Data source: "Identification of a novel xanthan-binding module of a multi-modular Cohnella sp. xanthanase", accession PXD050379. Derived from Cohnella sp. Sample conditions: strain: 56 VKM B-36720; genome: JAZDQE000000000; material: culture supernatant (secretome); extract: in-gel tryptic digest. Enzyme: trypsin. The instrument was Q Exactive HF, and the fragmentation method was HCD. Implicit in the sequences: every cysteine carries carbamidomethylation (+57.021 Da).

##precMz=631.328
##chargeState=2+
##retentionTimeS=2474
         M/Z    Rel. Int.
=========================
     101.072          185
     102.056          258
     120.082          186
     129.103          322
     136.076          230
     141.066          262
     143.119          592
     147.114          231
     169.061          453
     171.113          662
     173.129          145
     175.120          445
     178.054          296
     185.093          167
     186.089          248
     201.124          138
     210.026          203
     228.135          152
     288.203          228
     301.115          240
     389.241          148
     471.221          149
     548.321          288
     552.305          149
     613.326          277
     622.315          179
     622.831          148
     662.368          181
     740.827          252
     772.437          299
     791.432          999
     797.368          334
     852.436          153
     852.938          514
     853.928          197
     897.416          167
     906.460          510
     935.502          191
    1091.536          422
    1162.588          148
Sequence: VAGQDPAAYIEK
Match confidence: 0.99
Chemical formula: C56H88N14O19
Calculated monoisotopic mass: 1260.6350 Da
Intensity explained: 48%
Bond coverage: 7 of 11
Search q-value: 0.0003
Protein: Sugar phosphate isomerase/epimerase (KB449_27810, A0ABT6TRC8)
Measured neutral mass: 1260.641 Da
Order not fixed by the main ion series: V1-A2, P6-A8, I10-E11
Identified fragments: 147.114 is y(1), 389.241 is y(3), 552.305 is y(4), 791.432 is y(7), 906.460 is y(8), 1091.536 is y(10), 171.113 is b(2), 228.135 is b(3), 471.221 is b(5), 129.103 is y(1)-H2O, 143.119 is a(2), 186.089 is internal GQ, 301.115 is internal GQD, 101.072 is imm Q, 102.056 is imm E, 136.076 is imm Y